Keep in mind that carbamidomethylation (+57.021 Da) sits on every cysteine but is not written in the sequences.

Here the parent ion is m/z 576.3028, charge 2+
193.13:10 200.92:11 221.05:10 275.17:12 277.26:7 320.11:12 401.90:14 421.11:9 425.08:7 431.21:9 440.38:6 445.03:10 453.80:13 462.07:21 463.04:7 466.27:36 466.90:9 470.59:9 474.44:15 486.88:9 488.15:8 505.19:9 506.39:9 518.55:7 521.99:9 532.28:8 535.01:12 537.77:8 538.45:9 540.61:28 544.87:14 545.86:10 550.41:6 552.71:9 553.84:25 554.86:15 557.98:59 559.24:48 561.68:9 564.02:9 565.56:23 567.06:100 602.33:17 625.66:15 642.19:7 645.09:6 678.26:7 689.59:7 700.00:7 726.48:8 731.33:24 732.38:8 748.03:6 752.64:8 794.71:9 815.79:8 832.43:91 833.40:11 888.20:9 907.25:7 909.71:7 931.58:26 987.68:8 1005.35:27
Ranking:
#1 GYVTEQEVVK (prob. 99%)
PTMs: none; Chemical formula: C51H82N12O18; Monoisotopic mass: 1150.5870 Da; Intensity explained: 42%; Bond coverage: 6 of 9; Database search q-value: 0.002; From protein: EF-hand domain-containing protein (Tb11.02.0170, Q386Q3); Observed mass: 1150.591 Da
Fragment assignments:
ion	m/z
y4	474.44
y5	602.33
y6	731.33
y7	832.43
y8	931.58
y8 2+	466.27
b2	221.05
b3	320.11
b4	421.11
b5	550.41
b6	678.26
b9	1005.35
b5-H2O	532.28
a2	193.13
precursor-H2O 2+	567.06
y6 isotope	732.38
y7 isotope	833.40

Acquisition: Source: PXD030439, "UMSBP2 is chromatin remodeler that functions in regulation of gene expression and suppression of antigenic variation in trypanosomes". Derived from Trypanosoma brucei. Enzymatic digestion was performed using trypsin. The fragmentation method was CID, and the measurements were made on LTQ Orbitrap. Low-resolution MS/MS; allow 0.5 m/z on fragment masses.